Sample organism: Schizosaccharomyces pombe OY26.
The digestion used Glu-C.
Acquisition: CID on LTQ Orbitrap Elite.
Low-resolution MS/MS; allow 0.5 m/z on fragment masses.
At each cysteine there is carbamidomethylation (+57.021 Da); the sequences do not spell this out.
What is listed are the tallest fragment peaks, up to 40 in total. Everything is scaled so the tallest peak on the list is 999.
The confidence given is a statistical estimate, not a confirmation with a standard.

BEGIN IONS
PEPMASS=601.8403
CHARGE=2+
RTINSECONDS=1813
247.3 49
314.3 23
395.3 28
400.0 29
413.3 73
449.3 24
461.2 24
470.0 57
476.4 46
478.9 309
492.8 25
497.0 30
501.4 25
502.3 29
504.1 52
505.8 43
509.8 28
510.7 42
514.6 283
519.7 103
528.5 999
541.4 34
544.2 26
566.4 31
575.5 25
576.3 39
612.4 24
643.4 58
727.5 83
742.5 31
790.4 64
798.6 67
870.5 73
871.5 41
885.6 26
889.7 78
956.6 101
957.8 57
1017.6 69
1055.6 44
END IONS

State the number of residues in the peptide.
Its length is 12 residues.

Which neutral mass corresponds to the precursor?
Multiplying (m/z − 1.00728) by 2 gives a neutral mass of 1201.666 Da.

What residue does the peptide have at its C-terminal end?
E = glutamate.

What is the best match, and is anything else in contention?
* GKKVKADASAVE (almost certain, 99%)

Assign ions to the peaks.
247.3 is y2, 314.3 is b3, 395.3 is b4-18, 413.3 is b4, 476.4 is y5, 478.9 is b10^2, 528.5 is b11^2, 541.4 is b5, 612.4 is b6, 727.5 is b7, 790.4 is y8, 798.6 is b8, 885.6 is b9, 956.6 is b10, 1017.6 is y10, 1055.6 is b11

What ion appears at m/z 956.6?
The signal at m/z 956.6 is annotated b10: the first 10 residues (GKKVKADASA), charge 1+.

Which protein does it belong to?
Phosphoglycerate kinase (pgk1, O60101), residues 135 to 146.

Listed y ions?
y2, y5, y8 and y10.